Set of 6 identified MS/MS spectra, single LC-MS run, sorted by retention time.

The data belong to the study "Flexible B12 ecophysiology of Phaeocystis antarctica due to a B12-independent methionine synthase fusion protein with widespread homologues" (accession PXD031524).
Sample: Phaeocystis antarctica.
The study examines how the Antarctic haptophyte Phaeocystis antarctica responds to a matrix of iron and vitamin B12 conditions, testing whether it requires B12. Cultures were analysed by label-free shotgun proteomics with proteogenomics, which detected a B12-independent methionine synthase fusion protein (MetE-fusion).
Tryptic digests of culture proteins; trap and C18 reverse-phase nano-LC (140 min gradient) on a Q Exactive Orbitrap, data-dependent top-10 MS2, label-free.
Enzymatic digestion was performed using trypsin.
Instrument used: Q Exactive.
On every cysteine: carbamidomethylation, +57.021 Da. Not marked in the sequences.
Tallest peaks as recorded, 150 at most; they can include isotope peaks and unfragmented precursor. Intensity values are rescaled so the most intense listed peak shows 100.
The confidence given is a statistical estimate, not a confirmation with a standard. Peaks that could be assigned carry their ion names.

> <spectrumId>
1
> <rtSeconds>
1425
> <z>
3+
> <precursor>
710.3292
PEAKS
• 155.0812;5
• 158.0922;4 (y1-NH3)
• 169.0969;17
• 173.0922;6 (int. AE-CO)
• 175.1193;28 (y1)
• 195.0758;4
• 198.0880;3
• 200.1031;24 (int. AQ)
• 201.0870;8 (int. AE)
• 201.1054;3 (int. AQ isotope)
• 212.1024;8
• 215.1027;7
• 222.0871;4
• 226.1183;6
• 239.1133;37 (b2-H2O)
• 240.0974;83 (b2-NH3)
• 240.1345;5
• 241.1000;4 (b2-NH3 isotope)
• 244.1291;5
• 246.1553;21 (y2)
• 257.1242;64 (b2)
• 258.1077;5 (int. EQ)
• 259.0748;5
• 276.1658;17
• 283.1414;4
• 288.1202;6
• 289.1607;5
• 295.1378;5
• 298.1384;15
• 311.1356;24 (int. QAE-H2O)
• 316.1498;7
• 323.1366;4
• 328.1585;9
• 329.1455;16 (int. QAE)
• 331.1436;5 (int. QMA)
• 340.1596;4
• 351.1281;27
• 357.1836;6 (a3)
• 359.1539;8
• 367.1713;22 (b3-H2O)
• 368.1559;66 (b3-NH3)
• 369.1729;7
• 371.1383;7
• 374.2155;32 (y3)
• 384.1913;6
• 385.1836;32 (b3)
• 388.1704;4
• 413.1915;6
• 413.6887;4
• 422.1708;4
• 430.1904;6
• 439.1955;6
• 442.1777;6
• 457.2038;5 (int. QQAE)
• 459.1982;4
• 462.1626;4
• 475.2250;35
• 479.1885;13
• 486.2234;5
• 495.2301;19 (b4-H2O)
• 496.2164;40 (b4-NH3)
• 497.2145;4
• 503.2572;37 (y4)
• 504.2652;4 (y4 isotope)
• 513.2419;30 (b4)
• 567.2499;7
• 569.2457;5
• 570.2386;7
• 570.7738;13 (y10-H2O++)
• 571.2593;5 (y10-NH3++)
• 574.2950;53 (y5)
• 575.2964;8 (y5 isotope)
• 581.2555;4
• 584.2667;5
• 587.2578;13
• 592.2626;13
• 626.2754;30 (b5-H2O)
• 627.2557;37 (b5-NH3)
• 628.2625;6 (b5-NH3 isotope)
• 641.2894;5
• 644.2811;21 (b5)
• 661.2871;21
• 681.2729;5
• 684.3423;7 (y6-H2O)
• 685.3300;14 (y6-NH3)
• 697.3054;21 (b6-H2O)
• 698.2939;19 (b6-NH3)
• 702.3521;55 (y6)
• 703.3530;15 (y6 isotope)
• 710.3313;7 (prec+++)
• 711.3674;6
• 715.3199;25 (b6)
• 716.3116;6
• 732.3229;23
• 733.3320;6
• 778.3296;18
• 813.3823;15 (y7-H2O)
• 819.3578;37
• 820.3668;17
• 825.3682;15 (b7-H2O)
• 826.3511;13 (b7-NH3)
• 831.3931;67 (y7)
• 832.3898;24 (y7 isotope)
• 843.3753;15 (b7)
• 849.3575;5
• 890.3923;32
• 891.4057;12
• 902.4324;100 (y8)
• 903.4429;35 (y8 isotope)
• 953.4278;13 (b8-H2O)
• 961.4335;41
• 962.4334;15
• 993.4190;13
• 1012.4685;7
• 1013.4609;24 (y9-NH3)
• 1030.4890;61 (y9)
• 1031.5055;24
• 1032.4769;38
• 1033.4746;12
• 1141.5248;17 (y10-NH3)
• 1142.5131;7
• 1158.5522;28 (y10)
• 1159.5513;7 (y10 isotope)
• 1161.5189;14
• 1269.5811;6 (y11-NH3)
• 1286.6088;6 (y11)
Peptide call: QQQQMAQQQQAEQAEQAR
Reliability: confident, 99%
From protein: Uncharacterized protein (PANT1444_LOCUS3686, A0A7S0HCM6)

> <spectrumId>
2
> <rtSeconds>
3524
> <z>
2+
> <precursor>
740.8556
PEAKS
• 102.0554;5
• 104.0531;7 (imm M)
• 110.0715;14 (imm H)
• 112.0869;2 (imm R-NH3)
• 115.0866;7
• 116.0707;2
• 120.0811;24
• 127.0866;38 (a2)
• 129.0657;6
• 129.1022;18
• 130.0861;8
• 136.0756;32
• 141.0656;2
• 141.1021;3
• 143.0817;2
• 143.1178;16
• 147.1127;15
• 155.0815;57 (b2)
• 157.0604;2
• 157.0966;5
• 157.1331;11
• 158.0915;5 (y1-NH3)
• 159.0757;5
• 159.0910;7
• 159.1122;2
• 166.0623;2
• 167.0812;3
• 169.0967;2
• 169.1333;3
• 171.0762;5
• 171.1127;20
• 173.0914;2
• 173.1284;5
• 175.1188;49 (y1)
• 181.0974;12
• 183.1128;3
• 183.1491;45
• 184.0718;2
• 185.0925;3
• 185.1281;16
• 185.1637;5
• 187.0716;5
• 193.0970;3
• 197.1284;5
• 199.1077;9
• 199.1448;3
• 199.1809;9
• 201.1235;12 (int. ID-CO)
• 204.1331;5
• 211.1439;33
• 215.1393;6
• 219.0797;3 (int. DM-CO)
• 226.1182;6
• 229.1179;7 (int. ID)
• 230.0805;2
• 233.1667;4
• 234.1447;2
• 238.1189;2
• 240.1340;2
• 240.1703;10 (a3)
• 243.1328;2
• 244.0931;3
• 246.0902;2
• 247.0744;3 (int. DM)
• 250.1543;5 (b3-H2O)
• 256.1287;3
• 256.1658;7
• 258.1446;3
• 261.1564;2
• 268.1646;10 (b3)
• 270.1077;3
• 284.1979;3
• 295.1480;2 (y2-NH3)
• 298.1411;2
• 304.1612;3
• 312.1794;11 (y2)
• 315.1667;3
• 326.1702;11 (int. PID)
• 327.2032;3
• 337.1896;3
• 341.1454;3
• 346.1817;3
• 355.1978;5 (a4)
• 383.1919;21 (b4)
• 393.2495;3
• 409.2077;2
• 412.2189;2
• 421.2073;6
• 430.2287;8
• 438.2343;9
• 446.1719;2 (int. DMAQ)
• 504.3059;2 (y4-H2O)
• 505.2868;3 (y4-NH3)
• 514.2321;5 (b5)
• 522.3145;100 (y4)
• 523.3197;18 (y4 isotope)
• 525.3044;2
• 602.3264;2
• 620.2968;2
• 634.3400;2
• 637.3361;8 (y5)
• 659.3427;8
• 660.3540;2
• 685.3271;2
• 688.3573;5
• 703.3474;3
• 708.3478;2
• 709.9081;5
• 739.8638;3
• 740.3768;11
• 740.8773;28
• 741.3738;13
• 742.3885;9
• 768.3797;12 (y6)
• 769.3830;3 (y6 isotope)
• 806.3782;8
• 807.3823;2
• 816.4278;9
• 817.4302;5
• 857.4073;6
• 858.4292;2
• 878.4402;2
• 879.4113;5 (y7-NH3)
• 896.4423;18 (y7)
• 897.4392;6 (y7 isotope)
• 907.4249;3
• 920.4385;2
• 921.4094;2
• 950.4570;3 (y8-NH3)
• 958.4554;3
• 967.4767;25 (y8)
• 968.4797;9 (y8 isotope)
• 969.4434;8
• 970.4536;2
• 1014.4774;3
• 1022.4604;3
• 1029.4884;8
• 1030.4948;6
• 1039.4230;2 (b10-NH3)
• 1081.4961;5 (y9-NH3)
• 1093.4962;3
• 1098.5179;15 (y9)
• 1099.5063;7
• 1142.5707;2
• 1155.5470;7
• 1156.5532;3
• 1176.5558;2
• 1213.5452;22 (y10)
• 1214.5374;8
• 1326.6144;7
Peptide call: GPIDMAQMDPIHR
Reliability: confident, 99%
From protein: ATP synthase subunit beta (PANT1444_LOCUS20575, A0A7S0I4T9)
Further peaks fit a co-eluting peptide: IPSAVGYQPTLATDM(+15.99)GGLQER, charge 3, m/z 740.70; its peaks: b2 211.14, y2 304.16, b6 525.30, y5 602.33, y6 659.34, y7 806.38, b8 816.43, y8 921.41, y9 1022.46, y10 1093.50

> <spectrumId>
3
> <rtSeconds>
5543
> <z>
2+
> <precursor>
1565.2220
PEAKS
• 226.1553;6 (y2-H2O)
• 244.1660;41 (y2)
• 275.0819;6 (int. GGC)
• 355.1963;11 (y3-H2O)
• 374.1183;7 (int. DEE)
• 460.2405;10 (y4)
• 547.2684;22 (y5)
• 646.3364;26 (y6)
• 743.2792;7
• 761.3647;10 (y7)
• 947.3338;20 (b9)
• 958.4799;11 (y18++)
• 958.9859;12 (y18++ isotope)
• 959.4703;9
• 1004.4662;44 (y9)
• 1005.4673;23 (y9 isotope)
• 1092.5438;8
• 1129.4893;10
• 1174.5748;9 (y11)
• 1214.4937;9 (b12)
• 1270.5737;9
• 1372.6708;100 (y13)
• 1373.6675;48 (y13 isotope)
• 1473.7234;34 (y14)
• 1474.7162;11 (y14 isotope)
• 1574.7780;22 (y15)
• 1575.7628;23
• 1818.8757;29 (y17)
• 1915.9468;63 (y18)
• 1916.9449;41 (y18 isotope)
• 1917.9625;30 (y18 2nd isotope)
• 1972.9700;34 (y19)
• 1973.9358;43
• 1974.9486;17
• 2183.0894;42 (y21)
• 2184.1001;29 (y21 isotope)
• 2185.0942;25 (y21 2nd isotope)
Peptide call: LDDEEGGCAPLGPPFTTPTGIGWDVSSEPK
Reliability: probable, 90%
From protein: Uncharacterized protein (PANT1444_LOCUS19374, A0A7S0NE89)

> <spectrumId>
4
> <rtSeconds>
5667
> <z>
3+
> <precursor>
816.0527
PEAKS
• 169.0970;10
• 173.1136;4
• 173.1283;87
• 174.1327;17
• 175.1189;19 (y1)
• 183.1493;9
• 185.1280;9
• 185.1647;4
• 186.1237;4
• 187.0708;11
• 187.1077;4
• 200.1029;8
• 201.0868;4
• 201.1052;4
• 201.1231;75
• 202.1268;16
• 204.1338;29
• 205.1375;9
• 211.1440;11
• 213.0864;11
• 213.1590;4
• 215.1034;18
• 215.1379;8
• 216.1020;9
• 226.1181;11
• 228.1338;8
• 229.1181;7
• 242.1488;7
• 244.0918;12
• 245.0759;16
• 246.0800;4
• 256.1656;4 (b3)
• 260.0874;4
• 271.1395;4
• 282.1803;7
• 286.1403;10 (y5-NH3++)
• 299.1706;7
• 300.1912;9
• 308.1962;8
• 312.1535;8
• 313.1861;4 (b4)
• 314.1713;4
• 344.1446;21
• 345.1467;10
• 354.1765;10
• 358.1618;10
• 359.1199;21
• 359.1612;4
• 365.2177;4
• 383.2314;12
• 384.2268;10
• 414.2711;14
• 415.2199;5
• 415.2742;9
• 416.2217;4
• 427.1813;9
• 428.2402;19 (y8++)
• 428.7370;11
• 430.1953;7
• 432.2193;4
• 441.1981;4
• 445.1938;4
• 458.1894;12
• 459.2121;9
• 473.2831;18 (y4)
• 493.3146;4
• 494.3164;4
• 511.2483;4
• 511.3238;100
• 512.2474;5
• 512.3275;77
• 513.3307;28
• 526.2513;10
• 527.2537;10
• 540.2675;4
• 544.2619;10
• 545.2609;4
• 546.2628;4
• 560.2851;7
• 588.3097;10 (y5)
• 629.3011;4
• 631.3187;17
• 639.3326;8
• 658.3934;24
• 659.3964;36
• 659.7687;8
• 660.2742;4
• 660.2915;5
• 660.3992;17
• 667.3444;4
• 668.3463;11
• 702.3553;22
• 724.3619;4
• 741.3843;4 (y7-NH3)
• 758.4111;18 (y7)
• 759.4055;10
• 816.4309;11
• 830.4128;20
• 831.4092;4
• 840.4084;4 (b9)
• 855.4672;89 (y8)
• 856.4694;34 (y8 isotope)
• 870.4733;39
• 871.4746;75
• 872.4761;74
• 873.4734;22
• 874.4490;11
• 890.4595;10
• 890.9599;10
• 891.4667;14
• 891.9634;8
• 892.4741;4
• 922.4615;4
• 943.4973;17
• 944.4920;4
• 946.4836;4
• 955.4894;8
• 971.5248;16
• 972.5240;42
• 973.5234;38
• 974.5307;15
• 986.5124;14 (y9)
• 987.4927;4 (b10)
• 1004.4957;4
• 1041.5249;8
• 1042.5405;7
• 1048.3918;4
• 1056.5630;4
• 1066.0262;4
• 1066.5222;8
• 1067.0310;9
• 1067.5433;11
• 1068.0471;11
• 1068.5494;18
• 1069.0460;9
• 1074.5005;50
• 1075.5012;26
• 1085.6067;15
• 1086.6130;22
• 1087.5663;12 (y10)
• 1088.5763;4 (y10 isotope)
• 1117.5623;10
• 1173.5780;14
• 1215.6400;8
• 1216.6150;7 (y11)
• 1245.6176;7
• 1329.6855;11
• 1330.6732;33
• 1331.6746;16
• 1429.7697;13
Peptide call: AAIGDPDSIFNEETMPGLDANLR
Reliability: probable, 90%

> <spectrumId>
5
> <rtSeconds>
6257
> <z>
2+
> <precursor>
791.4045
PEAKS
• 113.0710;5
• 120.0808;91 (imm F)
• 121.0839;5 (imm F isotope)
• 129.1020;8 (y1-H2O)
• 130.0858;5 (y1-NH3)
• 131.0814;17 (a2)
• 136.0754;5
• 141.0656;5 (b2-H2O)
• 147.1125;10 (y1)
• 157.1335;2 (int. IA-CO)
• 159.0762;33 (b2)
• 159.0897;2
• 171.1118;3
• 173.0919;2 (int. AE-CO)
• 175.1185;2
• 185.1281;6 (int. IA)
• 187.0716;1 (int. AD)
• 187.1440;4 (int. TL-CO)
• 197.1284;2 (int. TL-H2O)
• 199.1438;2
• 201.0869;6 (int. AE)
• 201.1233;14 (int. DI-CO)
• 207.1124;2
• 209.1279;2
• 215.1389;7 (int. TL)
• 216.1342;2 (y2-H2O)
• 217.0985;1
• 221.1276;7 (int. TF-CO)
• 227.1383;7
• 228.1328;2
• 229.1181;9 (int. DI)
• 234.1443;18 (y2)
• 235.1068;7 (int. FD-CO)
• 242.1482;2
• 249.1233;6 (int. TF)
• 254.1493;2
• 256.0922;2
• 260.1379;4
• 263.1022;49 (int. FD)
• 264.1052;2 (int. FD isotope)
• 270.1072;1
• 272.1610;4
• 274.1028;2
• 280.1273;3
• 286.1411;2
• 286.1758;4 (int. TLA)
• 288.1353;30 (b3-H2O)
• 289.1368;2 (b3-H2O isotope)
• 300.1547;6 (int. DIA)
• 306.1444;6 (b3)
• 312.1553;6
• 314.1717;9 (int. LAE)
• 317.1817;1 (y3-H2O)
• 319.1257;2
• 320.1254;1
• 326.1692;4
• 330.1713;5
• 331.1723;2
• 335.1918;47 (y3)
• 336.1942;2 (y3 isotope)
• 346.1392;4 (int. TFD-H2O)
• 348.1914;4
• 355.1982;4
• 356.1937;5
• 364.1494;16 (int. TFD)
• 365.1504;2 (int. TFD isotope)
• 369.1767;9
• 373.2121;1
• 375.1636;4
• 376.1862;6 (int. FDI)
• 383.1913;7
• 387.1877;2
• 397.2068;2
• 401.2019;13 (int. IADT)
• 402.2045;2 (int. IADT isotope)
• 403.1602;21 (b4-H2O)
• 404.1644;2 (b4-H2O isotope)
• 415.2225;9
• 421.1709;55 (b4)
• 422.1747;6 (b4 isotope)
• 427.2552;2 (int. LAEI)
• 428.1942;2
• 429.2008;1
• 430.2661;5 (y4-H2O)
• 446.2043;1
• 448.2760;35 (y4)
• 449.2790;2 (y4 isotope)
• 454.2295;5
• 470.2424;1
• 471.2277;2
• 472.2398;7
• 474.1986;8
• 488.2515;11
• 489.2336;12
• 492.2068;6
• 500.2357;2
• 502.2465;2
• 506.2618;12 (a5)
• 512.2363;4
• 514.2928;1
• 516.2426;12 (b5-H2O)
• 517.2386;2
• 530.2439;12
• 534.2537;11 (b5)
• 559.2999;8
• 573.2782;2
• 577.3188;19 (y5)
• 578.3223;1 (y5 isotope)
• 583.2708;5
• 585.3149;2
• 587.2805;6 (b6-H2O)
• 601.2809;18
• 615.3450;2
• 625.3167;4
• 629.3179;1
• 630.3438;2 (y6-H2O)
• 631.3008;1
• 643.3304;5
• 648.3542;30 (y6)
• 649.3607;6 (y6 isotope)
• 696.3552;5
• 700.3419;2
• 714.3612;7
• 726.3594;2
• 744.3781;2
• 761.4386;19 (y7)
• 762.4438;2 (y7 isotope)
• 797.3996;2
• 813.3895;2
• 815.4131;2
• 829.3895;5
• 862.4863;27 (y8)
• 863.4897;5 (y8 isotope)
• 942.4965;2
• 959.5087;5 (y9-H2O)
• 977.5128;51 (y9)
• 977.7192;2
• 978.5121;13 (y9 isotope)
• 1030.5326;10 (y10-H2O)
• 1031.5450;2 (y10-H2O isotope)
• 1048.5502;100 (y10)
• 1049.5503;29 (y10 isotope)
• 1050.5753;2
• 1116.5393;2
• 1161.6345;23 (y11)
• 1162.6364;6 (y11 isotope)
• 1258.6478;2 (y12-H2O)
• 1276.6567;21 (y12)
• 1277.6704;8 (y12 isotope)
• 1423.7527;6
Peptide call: GTFDIADTLAEITSK
Reliability: confident, 99%
From protein: Phosphoglycerate kinase (PANT1444_LOCUS16923, A0A7S0F4H3)

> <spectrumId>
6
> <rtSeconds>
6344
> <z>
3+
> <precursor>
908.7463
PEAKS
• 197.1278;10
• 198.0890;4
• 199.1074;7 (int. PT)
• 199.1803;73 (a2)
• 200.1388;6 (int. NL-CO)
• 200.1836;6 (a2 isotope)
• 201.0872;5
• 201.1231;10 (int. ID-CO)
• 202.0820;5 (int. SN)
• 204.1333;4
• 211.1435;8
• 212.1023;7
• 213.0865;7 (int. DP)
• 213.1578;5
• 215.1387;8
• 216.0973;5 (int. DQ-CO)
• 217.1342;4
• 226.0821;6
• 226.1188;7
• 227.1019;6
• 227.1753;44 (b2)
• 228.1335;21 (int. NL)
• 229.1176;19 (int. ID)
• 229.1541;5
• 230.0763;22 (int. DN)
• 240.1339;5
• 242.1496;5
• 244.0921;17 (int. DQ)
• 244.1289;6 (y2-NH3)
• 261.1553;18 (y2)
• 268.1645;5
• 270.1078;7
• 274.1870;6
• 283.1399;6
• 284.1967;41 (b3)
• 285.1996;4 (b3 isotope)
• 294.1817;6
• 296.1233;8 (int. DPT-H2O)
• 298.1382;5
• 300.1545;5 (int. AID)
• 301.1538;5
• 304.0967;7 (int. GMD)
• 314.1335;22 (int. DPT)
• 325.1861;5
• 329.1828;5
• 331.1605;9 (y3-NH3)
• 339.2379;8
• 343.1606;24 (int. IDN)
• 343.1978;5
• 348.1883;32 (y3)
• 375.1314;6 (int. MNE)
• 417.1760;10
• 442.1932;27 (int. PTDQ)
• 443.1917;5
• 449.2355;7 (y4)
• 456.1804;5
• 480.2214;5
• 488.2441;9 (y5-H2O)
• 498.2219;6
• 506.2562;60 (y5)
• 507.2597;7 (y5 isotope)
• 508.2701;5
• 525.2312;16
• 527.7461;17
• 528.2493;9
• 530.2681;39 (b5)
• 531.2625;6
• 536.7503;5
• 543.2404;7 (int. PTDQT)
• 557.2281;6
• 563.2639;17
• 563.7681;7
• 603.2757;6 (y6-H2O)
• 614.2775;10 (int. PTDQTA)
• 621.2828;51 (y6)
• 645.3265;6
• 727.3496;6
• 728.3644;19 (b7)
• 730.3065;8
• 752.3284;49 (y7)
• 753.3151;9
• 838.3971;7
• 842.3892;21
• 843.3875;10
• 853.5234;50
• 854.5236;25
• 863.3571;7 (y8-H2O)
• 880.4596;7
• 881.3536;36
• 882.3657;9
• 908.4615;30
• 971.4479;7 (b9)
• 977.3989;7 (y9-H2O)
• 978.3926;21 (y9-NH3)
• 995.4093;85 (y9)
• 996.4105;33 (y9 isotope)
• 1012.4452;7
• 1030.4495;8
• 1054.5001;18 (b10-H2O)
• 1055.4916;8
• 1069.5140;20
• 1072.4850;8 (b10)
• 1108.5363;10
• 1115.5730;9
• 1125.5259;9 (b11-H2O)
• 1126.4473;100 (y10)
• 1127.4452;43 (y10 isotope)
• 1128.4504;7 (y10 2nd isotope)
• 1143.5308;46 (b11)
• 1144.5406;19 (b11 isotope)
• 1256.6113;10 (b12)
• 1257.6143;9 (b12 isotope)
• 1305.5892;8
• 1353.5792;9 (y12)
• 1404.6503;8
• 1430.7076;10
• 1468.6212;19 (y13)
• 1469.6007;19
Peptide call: ILGMDPTDQTAIDNLMNEMDGTSNK
Reliability: confident, 99%